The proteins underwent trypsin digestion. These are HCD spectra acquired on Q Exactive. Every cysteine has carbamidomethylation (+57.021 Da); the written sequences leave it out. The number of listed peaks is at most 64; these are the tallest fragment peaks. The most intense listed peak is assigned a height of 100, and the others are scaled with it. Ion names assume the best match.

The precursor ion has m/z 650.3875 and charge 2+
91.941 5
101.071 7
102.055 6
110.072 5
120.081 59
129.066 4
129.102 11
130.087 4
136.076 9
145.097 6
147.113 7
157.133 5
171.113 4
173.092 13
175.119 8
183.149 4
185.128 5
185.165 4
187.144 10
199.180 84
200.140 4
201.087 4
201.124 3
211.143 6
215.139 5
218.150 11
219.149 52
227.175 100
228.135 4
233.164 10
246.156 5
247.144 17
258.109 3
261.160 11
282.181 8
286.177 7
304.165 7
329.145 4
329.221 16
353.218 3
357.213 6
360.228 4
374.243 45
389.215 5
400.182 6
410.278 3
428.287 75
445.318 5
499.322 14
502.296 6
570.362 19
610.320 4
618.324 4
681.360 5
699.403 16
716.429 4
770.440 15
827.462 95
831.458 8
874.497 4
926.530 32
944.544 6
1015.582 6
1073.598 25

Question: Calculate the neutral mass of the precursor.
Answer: That works out to 1298.760 Da: (m/z − 1.00728) × 2.

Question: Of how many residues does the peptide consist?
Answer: Its length is 13 residues.

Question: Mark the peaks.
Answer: GA-CO internal (101.071), imm(E) (102.055), imm(F) (120.081), GA internal (129.066), y1-H2O+ (129.102), y1-NH3+ (130.087), y1+ (147.113), LA-CO internal (157.133), AE-CO internal (173.092), PL-CO internal (183.149), LA internal (185.128), a2+ (199.180), y2-H2O+ (200.140), AE internal (201.087), y2-NH3+ (201.124), PL internal (211.143), y2+ (218.150), FV-CO internal (219.149), b2+ (227.175), VGA internal (228.135), LF-CO internal (233.164), FV internal (247.144), GAE internal (258.109), LF internal (261.160), APL internal (282.181), FVG internal (304.165), GAEA internal (329.145), AAPL internal (353.218), LFV internal (360.228), b3+ (374.243), y4-H2O+ (410.278), y4+ (428.287), y5+ (499.322), y6+ (570.362), y7+ (699.403), y8+ (770.440), y9+ (827.462), y10+ (926.530), y11+ (1073.598)

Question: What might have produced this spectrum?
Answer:
1) ILFVGAEAAPLAK - firm

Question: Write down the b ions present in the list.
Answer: b2 and b3.

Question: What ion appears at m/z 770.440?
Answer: Ion: y8+. m/z: 770.440. Corresponds to the last 8 residues (AEAAPLAK), charge 1+.

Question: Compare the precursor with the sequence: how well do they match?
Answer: Calculated m/z 650.3872 implies an error of +0.5 ppm.